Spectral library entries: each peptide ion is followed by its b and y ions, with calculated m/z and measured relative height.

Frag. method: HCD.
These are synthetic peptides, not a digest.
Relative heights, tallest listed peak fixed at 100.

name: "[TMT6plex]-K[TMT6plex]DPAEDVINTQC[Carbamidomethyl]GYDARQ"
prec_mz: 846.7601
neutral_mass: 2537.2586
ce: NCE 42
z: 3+
peaks:
- [147.076, 6, "y1"]
- [294.218, 4, "b1^2+"]
- [303.178, 3, "y2"]
- [351.731, 86, "b2^2+"]
- [374.215, 46, "y3"]
- [400.258, 3, "b3^2+"]
- [435.776, 6, "b4^2+"]
- [489.242, 3, "y4"]
- [500.297, 9, "b5^2+"]
- [557.811, 100, "b6^2+"]
- [587.428, 5, "b1"]
- [607.345, 13, "b7^2+"]
- [652.305, 1, "y5"]
- [663.887, 2, "b8^2+"]
- [702.455, 15, "b2"]
- [709.326, 5, "y6"]
- [720.909, 2, "b9^2+"]
- [869.357, 5, "y7"]
- [997.416, 2, "y8"]
- [999.588, 1, "b5"]
- [1098.463, 2, "y9"]
- [1114.615, 9, "b6"]
- [1212.506, 4, "y10"]
- [1325.590, 1, "y11"]

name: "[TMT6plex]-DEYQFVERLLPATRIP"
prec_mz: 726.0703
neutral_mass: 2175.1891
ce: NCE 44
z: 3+
peaks:
- [116.071, 57, "y1"]
- [229.155, 9, "y2"]
- [327.700, 3, "y6^2+"]
- [345.197, 51, "b1"]
- [385.256, 7, "y3"]
- [474.240, 73, "b2"]
- [486.303, 9, "y4"]
- [518.835, 16, "y9^2+"]
- [557.341, 20, "y5"]
- [637.303, 62, "b3"]
- [648.825, 51, "b8^2+"]
- [654.393, 63, "y6"]
- [705.367, 29, "b9^2+"]
- [761.909, 32, "b10^2+"]
- [765.362, 100, "b4"]
- [767.477, 20, "y7"]
- [810.435, 11, "b11^2+"]
- [845.954, 15, "b12^2+"]
- [851.986, 8, "y14^2+"]
- [880.561, 21, "y8"]
- [896.478, 13, "b13^2+"]
- [912.430, 49, "b5"]
- [916.507, 11, "y15^2+"]
- [974.528, 2, "b14^2+"]
- [1011.498, 23, "b6"]
- [1140.541, 11, "b7"]
- [1522.810, 3, "b10"]

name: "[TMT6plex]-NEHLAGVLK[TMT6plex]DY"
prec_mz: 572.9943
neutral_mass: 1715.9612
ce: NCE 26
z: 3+
peaks:
- [182.081, 1, "y1"]
- [297.108, 3, "y2"]
- [305.661, 79, "b3^2+"]
- [362.203, 78, "b4^2+"]
- [384.229, 4, "y4^2+"]
- [397.722, 75, "b5^2+"]
- [426.232, 100, "b6^2+"]
- [433.763, 2, "y5^2+"]
- [462.274, 18, "y6^2+"]
- [473.256, 14, "b2"]
- [475.766, 67, "b7^2+"]
- [497.792, 4, "y7^2+"]
- [532.309, 20, "b8^2+"]
- [554.334, 6, "y8^2+"]
- [610.315, 67, "b3"]
- [622.864, 1, "y9^2+"]
- [654.366, 48, "y3"]
- [710.937, 2, "b9^2+"]
- [723.399, 8, "b4"]
- [767.450, 63, "y4"]
- [768.451, 20, "b10^2+"]
- [794.436, 4, "b5"]
- [851.457, 4, "b6"]
- [866.518, 11, "y5"]
- [923.540, 55, "y6"]
- [950.526, 3, "b7"]
- [994.577, 48, "y7"]
- [1107.661, 4, "y8"]

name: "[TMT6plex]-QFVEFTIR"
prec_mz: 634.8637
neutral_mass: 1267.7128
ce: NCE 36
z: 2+
peaks:
- [175.119, 99, "y1"]
- [288.203, 10, "y2"]
- [358.229, 58, "b1"]
- [389.251, 6, "y3"]
- [505.297, 43, "b2"]
- [536.319, 45, "y4"]
- [604.366, 43, "b3"]
- [665.362, 12, "y5"]
- [733.408, 100, "b4"]
- [764.430, 17, "y6"]
- [880.477, 43, "b5"]
- [911.499, 49, "y7"]
- [981.524, 45, "b6"]

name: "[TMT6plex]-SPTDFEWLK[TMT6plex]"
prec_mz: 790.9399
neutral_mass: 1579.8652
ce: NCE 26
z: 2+
peaks:
- [317.202, 72, "b1"]
- [376.276, 42, "y1"]
- [489.360, 21, "y2"]
- [515.303, 4, "b3"]
- [630.330, 100, "b4"]
- [632.842, 20, "y8^2+"]
- [675.439, 34, "y3"]
- [777.398, 8, "b5"]
- [804.482, 11, "y4"]
- [906.441, 30, "b6"]
- [951.550, 82, "y5"]
- [1066.577, 6, "y6"]
- [1092.520, 15, "b7"]
- [1167.625, 4, "y7"]
- [1205.604, 19, "b8"]
- [1264.677, 64, "y8"]

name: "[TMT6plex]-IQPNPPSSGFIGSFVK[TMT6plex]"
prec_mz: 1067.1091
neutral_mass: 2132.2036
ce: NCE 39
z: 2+
peaks:
- [343.254, 99, "b1"]
- [376.276, 52, "y1"]
- [471.313, 100, "b2"]
- [475.344, 21, "y2"]
- [568.366, 5, "b3"]
- [622.413, 15, "y3"]
- [677.882, 2, "y11^2+"]
- [682.409, 41, "b4"]
- [709.445, 12, "y4"]
- [726.408, 10, "y12^2+"]
- [766.466, 39, "y5"]
- [779.461, 4, "b5"]
- [879.550, 15, "y6"]
- [963.546, 1, "b7"]
- [1026.619, 6, "y7"]
- [1050.578, 2, "b8"]
- [1083.640, 8, "y8"]
- [1107.600, 3, "b9"]
- [1170.672, 6, "y9"]
- [1254.668, 3, "b10"]
- [1257.704, 6, "y10"]
- [1354.757, 12, "y11"]
- [1451.810, 19, "y12"]
- [1662.905, 2, "y14"]

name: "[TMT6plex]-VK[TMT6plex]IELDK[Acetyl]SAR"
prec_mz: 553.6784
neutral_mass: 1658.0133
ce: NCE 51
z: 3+
peaks:
- [175.119, 88, "y1"]
- [246.156, 14, "y2"]
- [329.239, 38, "b1"]
- [333.188, 16, "y3"]
- [343.752, 19, "b2^2+"]
- [400.294, 12, "b3^2+"]
- [464.815, 33, "b4^2+"]
- [503.294, 100, "y4"]
- [578.871, 27, "b6^2+"]
- [618.321, 9, "y5"]
- [686.497, 6, "b2"]
- [731.405, 15, "y6"]
- [860.447, 9, "y7"]
- [928.623, 3, "b4"]
- [973.531, 9, "y8"]

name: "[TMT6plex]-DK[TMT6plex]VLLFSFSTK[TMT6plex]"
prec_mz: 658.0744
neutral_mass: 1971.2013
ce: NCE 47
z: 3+
peaks:
- [345.197, 37, "b1"]
- [351.731, 51, "b2^2+"]
- [376.276, 39, "y1"]
- [401.265, 82, "b3^2+"]
- [457.807, 100, "b4^2+"]
- [477.323, 28, "y2"]
- [514.349, 40, "b5^2+"]
- [564.355, 45, "y3"]
- [587.884, 15, "b6^2+"]
- [631.400, 8, "b7^2+"]
- [702.455, 18, "b2"]
- [711.424, 15, "y4"]
- [798.456, 19, "y5"]
- [801.523, 16, "b3"]
- [914.608, 14, "b4"]
- [945.524, 11, "y6"]
- [1027.692, 5, "b5"]
- [1058.608, 5, "y7"]

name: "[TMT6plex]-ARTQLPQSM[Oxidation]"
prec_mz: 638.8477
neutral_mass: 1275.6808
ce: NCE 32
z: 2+
peaks:
- [166.053, 22, "y1"]
- [253.085, 35, "y2"]
- [301.207, 3, "b1"]
- [343.711, 6, "b4^2+"]
- [381.144, 3, "y3"]
- [400.253, 24, "b5^2+"]
- [448.779, 29, "b6^2+"]
- [457.308, 7, "b2"]
- [478.197, 64, "y4"]
- [512.809, 100, "b7^2+"]
- [556.325, 77, "b8^2+"]
- [558.356, 3, "b3"]
- [591.281, 9, "y5"]
- [686.415, 20, "b4"]
- [799.499, 82, "b5"]
- [896.552, 2, "b6"]
- [976.488, 3, "y8"]
- [1024.610, 33, "b7"]
- [1111.642, 10, "b8"]

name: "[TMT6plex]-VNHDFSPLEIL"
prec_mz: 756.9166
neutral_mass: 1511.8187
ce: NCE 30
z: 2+
peaks:
- [132.102, 2, "y1"]
- [245.186, 6, "y2"]
- [421.722, 8, "b5^2+"]
- [443.282, 2, "b2"]
- [465.238, 37, "b6^2+"]
- [513.764, 16, "b7^2+"]
- [570.306, 37, "b8^2+"]
- [580.340, 4, "b3"]
- [584.365, 5, "y5"]
- [634.827, 100, "b9^2+"]
- [691.369, 10, "b10^2+"]
- [695.367, 11, "b4"]
- [842.436, 14, "b5"]
- [929.468, 37, "b6"]
- [1139.605, 4, "b8"]
- [1268.647, 8, "b9"]

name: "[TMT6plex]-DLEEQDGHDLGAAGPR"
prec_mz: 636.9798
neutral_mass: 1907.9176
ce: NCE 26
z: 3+
peaks:
- [175.119, 4, "y1"]
- [272.172, 4, "y2"]
- [329.193, 11, "y3"]
- [345.197, 7, "b1"]
- [400.230, 11, "y4"]
- [447.233, 34, "y9^2+"]
- [458.281, 7, "b2"]
- [471.267, 9, "y5"]
- [475.744, 48, "y10^2+"]
- [528.289, 58, "y6"]
- [533.257, 11, "y11^2+"]
- [577.270, 39, "b8^2+"]
- [587.324, 25, "b3"]
- [597.286, 8, "y12^2+"]
- [634.783, 100, "b9^2+"]
- [641.373, 46, "y7"]
- [661.808, 7, "y13^2+"]
- [691.325, 31, "b10^2+"]
- [716.366, 24, "b4"]
- [719.836, 14, "b11^2+"]
- [726.329, 1, "y14^2+"]
- [755.355, 12, "b12^2+"]
- [756.400, 65, "y8"]
- [782.871, 4, "y15^2+"]
- [790.873, 8, "b13^2+"]
- [819.384, 6, "b14^2+"]
- [844.425, 8, "b5"]
- [867.910, 2, "b15^2+"]
- [893.459, 7, "y9"]
- [950.480, 6, "y10"]
- [959.452, 32, "b6"]
- [1016.473, 25, "b7"]
- [1065.507, 7, "y11"]

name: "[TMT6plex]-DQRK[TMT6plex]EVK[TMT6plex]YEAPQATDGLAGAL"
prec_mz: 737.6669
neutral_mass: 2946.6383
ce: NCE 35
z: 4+
peaks:
- [132.102, 39, "y1"]
- [203.139, 20, "y2"]
- [260.160, 5, "y3"]
- [331.198, 3, "y4"]
- [345.197, 31, "b1"]
- [524.666, 2, "b7^3+"]
- [558.332, 5, "b5^2+"]
- [579.021, 3, "b8^3+"]
- [622.035, 16, "b9^3+"]
- [645.714, 13, "b10^3+"]
- [678.065, 8, "b11^3+"]
- [717.378, 3, "y8"]
- [720.751, 52, "b12^3+"]
- [744.430, 21, "b13^3+"]
- [778.112, 10, "b14^3+"]
- [816.455, 61, "b15^3+"]
- [835.462, 100, "b16^3+"]
- [868.490, 3, "y20^3+"]
- [873.157, 15, "b17^3+"]
- [896.836, 7, "b18^3+"]
- [915.843, 7, "b19^3+"]
- [932.548, 13, "b9^2+"]
- [968.067, 10, "b10^2+"]
- [1080.623, 7, "b12^2+"]
- [1224.178, 5, "b15^2+"]
- [1252.689, 8, "b16^2+"]

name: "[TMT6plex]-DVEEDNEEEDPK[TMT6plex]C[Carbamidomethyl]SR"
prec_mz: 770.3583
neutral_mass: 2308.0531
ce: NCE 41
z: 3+
peaks:
- [175.119, 14, "y1"]
- [262.151, 3, "y2"]
- [345.197, 31, "b1"]
- [422.182, 3, "y3"]
- [438.750, 100, "y5^2+"]
- [444.266, 12, "b2"]
- [496.263, 2, "y6^2+"]
- [560.785, 3, "y7^2+"]
- [573.308, 19, "b3"]
- [625.306, 2, "y8^2+"]
- [702.351, 16, "b4"]
- [746.849, 4, "y10^2+"]
- [804.362, 1, "y11^2+"]
- [817.378, 25, "b5"]
- [876.492, 22, "y5"]
- [931.421, 8, "b6"]
- [933.405, 1, "y13^2+"]
- [982.939, 2, "y14^2+"]
- [991.519, 2, "y6"]
- [1060.463, 6, "b7"]
- [1120.562, 1, "y7"]
- [1189.506, 3, "b8"]
- [1318.548, 2, "b9"]
- [1433.575, 9, "b10"]